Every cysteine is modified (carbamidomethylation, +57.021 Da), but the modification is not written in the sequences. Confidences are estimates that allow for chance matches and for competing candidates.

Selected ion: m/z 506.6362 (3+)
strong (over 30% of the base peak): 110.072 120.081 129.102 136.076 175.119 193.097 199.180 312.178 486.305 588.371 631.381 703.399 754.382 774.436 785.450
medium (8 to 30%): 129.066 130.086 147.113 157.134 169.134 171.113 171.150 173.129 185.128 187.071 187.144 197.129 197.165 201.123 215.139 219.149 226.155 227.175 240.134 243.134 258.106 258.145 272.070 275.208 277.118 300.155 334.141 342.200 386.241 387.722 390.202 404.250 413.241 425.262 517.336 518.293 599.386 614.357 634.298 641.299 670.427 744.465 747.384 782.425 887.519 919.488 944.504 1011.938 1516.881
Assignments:
147.11	y1 +K
275.21	y2 +K
404.25	y3 +E
517.34	y4 +L
588.37	y5 +A
703.40	y6 +D
774.44	y7 +A
387.72	y7^2+
887.52	y8 +L
518.29	b4
631.38	b5 +L
744.47	b6 +L
129.10	y1-H2O
130.09	y1-NH3
386.24	y3-H2O
614.36	b5-NH3
258.11	int(ADA)
300.16	int(LAD)
390.20	int(LEF)
413.24	int(LLAD)
120.08	immonium F
Top hit: KLEFLLADALEKK [95%]
Molecular formula: C71H120N16O20
Precursor mass error: +0.2 ppm

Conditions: The sample comes from Nematostella vectensis. The protease here was trypsin. Acquired on Q Exactive. Charge deconvolution was applied to those fragments whose charge was readable.